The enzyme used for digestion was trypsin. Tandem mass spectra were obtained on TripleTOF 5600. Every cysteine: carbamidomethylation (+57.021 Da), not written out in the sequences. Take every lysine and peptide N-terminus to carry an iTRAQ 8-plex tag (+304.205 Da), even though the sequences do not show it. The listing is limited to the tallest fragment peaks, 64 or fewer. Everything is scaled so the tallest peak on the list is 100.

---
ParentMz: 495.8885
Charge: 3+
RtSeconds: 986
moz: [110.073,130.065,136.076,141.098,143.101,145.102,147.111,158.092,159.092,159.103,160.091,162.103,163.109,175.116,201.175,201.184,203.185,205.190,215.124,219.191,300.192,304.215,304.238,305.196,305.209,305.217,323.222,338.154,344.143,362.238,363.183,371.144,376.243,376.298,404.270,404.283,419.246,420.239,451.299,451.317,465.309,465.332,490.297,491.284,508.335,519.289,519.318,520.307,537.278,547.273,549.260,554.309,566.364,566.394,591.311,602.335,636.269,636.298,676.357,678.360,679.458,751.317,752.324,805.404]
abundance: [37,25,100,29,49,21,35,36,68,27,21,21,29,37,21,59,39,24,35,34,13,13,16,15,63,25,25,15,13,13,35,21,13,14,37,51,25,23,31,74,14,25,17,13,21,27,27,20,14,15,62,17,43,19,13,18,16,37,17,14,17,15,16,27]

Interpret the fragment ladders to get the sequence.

The precursor appears at m/z 495.8885 with charge 3+; its neutral mass is 1484.644 Da.

y-ion series, C-terminus onward, starting at 19.018 (water plus a proton):
y1 175.116: +156.098 = R
y3 363.183: +188.067 = a gap consistent with G + M, or S + T
y4 549.260: +186.077 = W
y5 636.298: +87.038 = S
y6 751.317: +115.019 = D
What is left from the last y ion to MH+: 734.33 = a gap that this step does not resolve

Starting from a proton (1.007), the b series reads from the N-terminus:
b1 404.283: +403.276 = V with the terminal +304.21
b2 519.318: +115.035 = D

From b 519.318, y 751.317 and the neutral mass: 216.02 = a gap that this step does not resolve

What the steps support is VD{216.02}DSW{188.067}R; they leave the rest open.

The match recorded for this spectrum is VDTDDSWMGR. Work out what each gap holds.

Gap 216.02 -> TD (216.075)
Gap 188.067 -> MG (188.062)
Whole peptide: calculated 1484.687 Da, measured 1484.644.

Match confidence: confident, 99%
Fragment matches: 159.092 [imm. W] | 549.260 [y4] | 404.283 [b1] | 175.116 [y1] | 636.298 [y5] | 158.092 [y1-NH3] | 363.183 [y3] | 519.318 [b2] | 602.335 [b3-H2O] | 751.317 [y6]